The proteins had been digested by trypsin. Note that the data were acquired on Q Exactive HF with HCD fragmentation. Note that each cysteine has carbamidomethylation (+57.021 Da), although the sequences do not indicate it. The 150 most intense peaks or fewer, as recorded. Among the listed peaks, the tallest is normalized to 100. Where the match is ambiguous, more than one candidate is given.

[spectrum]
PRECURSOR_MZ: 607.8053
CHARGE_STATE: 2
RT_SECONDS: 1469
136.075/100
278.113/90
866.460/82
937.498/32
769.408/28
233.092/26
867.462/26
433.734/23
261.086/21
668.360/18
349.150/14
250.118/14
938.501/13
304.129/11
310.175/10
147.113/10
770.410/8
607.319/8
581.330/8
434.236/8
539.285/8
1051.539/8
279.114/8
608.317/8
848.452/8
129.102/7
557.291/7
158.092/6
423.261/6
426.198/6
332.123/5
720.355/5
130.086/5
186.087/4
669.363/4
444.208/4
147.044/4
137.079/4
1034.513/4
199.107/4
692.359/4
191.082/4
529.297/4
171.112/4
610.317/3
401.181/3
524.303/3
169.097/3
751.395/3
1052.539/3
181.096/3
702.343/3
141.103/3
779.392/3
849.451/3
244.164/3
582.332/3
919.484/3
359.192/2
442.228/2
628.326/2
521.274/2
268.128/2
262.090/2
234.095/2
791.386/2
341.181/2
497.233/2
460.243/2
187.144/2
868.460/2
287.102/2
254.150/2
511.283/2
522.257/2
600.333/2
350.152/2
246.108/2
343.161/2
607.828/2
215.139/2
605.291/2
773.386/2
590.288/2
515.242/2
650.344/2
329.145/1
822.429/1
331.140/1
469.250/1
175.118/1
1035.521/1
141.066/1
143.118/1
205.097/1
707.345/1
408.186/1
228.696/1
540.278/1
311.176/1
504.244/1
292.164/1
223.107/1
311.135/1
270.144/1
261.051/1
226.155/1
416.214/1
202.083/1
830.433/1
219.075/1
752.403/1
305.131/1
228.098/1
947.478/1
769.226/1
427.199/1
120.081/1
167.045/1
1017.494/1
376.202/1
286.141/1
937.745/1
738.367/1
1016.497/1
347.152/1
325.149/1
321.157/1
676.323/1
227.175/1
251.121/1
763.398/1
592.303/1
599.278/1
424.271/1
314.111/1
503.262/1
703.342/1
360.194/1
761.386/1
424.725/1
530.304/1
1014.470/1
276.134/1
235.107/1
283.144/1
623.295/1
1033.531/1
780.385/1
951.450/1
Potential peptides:
1. YNAPTSGTLYK (prob. 0.99)
PTMs: none
Molecular formula: C55H83N13O18
Theoretical neutral mass: 1213.5979 Da
Precursor error: -1.5 ppm
Bonds covered: 10 of 10
Assignments: 136.075 (imm(Y)) | 278.113 (b2+) | 866.460 (y8+) | 937.498 (y9+) | 769.408 (y7+) | 867.462 (y8+ 13C) | 433.734 (y8++) | 261.086 (b2-NH3+) | 668.360 (y6+) | 349.150 (b3+) | 250.118 (a2+) | 938.501 (y9+ 13C) | 310.175 (y2+) | 147.113 (y1+) | 770.410 (y7+ 13C) | 581.330 (y5+) | 434.236 (y8++ 13C) | 1051.539 (y10+) | 279.114 (b2+ 13C) | 848.452 (y8-H2O+) | 129.102 (y1-H2O+) | 557.291 (internal PTSGTL) | 158.092 (internal NA-CO) | 423.261 (y3+) | 332.123 (b3-NH3+) | 130.086 (y1-NH3+) | 186.087 (internal NA) | 669.363 (y6+ 13C) | 444.208 (internal PTSGT) | 137.079 (imm(Y) 13C) | 1034.513 (y10-NH3+) | 199.107 (internal PT) | 171.112 (internal PT-CO) | 524.303 (y4+) | 169.097 (internal AP) | 751.395 (y7-H2O+) | 1052.539 (y10+ 13C) | 181.096 (internal PT-H2O) | 141.103 (internal AP-CO) | 849.451 (y8-H2O+ 13C) | 582.332 (y5+ 13C) | 919.484 (y9-H2O+) | 359.192 (internal SGTL) | 268.128 (internal PTS-H2O) | 262.090 (b2-NH3+ 13C) | 460.243 (y9-H2O++) | 187.144 (internal TL-CO) | 868.460 (y8+ 13C2) | 350.152 (b3+ 13C) | 246.108 (internal TSG) | 343.161 (internal PTSG) | 215.139 (internal TL) | 650.344 (y6-H2O+) | 331.140 (b3-H2O+) | 469.250 (y9++) | 1035.521 (y10-NH3+ 13C) | 311.176 (y2+ 13C) | 292.164 (y2-H2O+) | 270.144 (internal APT) | 752.403 (y7-H2O+ 13C) | 228.098 (internal TSG-H2O) | 376.202 (y7-H2O++) | 286.141 (internal PTS) | 321.157 (a3+) | 251.121 (a2+ 13C) | 360.194 (internal SGTL 13C) | 424.725 (y8-H2O++) | 1033.531 (y10-H2O+)